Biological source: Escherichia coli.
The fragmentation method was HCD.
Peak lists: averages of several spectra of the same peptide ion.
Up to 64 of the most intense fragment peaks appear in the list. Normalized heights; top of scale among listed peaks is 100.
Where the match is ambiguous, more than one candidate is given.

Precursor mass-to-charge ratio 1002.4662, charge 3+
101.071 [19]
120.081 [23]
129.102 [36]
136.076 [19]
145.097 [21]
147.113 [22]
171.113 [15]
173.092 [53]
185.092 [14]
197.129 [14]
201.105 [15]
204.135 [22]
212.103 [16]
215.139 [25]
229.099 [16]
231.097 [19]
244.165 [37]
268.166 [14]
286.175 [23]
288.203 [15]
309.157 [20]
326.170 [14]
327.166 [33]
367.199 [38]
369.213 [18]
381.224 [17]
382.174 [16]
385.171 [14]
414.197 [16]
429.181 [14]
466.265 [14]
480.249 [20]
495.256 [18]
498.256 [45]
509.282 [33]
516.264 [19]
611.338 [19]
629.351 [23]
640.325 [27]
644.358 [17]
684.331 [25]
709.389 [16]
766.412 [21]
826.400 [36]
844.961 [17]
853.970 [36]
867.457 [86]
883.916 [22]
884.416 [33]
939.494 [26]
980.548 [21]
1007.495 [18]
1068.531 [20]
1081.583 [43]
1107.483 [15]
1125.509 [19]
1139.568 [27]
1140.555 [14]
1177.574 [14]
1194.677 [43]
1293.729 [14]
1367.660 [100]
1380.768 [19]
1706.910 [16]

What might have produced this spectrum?
#1 TALTELYGM(+15.99)ENPSSQPMAELWMGAHPK: confident

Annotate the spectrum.
101.071 → imm. Q
129.102 → y1-H2O
136.076 → imm. Y
145.097 → a2
147.113 → y1
173.092 → b2
185.092 → internal-PS
197.129 → internal-LT-H2O
201.105 → internal-PM-CO
212.103 → internal-NP
215.139 → internal-LT
229.099 → internal-PM
231.097 → internal-TE
244.165 → y2
268.166 → b3-H2O
286.175 → b3
369.213 → b4-H2O
381.224 → y3
429.181 → internal-PMAE
498.256 → b5-H2O
509.282 → y5
516.264 → b5
611.338 → b6-H2O
629.351 → b6
640.325 → y6
684.331 → y12++
826.400 → y7
883.916 → y16++
884.416 → y16++ iso1
939.494 → y8
1068.531 → y9
1107.483 → y20++
1125.509 → b10
1139.568 → y10
1140.555 → y10 iso1
1367.660 → y12

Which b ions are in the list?
b2, b3, b5, b6 and b10.